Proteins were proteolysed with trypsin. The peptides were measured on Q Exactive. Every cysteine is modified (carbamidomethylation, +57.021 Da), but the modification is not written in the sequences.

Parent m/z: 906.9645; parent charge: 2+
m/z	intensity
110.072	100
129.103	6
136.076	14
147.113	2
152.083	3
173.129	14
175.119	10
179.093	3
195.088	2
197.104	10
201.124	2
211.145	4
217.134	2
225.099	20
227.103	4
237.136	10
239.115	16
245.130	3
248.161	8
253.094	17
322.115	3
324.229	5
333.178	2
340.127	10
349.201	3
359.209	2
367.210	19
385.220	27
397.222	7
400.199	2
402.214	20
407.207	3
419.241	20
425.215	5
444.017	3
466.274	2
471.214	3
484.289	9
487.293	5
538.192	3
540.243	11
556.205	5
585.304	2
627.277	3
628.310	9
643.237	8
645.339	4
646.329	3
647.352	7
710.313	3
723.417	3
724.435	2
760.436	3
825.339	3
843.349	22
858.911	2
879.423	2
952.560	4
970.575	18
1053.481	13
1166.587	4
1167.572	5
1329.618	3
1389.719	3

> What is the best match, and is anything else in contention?
SLSHDSTDPLLYVHTK
Conf.: 99%

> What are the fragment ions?
110.072 Imm-H, 129.103 y1-H2O, 136.076 Imm-Y, 147.113 y1, 173.129 a2, 197.104 internal-SH-CO, 201.124 b2, 211.145 internal-PL, 225.099 internal-SH, 237.136 internal-VH, 239.115 internal-HT, 248.161 y2, 253.094 internal-HD, 322.115 internal-SHD-H2O, 324.229 internal-PLL, 340.127 internal-SHD, 367.210 y3-H2O, 385.220 y3, 397.222 a4, 400.199 internal-YVH, 407.207 b4-H2O, 425.215 b4, 466.274 y4-H2O, 484.289 y4, 487.293 internal-PLLY, 540.243 b5, 627.277 b6, 647.352 y5, 710.313 b7-H2O, 723.417 internal-PLLYVH, 760.436 y6, 825.339 b8-H2O, 843.349 b8, 952.560 y8-H2O, 970.575 y8, 1053.481 b10